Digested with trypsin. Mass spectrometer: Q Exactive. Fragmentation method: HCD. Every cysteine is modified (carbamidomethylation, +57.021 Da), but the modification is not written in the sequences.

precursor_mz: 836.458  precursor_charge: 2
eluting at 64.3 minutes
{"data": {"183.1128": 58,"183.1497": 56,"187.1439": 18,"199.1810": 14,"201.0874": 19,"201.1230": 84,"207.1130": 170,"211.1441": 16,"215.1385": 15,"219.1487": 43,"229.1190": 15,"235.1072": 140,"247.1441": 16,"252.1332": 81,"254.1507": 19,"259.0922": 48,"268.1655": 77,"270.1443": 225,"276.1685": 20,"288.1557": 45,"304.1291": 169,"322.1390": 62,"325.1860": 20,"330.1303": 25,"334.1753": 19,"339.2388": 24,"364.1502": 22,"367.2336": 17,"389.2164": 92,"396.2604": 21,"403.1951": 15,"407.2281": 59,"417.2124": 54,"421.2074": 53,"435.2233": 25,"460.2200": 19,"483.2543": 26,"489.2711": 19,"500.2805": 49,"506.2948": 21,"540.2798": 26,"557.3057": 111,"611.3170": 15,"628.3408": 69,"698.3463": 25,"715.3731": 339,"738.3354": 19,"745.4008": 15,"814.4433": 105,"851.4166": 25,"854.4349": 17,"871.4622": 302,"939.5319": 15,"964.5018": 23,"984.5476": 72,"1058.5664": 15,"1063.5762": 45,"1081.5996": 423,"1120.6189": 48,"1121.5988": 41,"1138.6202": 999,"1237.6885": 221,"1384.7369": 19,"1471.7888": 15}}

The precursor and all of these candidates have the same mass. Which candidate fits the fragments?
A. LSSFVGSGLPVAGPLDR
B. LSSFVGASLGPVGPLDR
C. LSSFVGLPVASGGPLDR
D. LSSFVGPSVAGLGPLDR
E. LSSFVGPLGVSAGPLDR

E, which is LSSFVGPLGVSAGPLDR. Matched b and y ions by option: 11 for A, 10 for B, 11 for C, 11 for D and 14 for E.

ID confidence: 99%
Identified fragments:
y12: 1138.6202
y11: 1081.5996
y7: 715.3731
y9: 871.4622
b3-H2O: 270.1443
y13: 1237.6885
int. SF-CO: 207.1130
int. SSF-H2O: 304.1291
int. SF: 235.1072
y5: 557.3057
y8: 814.4433
b2: 201.1230
int. GPL: 268.1655
y10: 984.5476
y6: 628.3408
int. SSF: 322.1390
a4: 407.2281
b2-H2O: 183.1128
int. PL-CO: 183.1497
b4-H2O: 417.2124
int. SSFV: 421.2074
y4: 500.2805
y12-H2O: 1120.6189
b3: 288.1557
int. FV-CO: 219.1487
y12-NH3: 1121.5988
y4-NH3: 483.2543
y5-NH3: 540.2798
b4: 435.2233
y7-NH3: 698.3463
int. GPLG: 325.1860
int. VGP: 254.1507
int. SFV: 334.1753
int. VGPL: 367.2336
y9-NH3: 854.4349
int. PL: 211.1441
int. FV: 247.1441
b10-H2O: 939.5319
y15: 1471.7888
int. LD: 229.1190
y6-NH3: 611.3170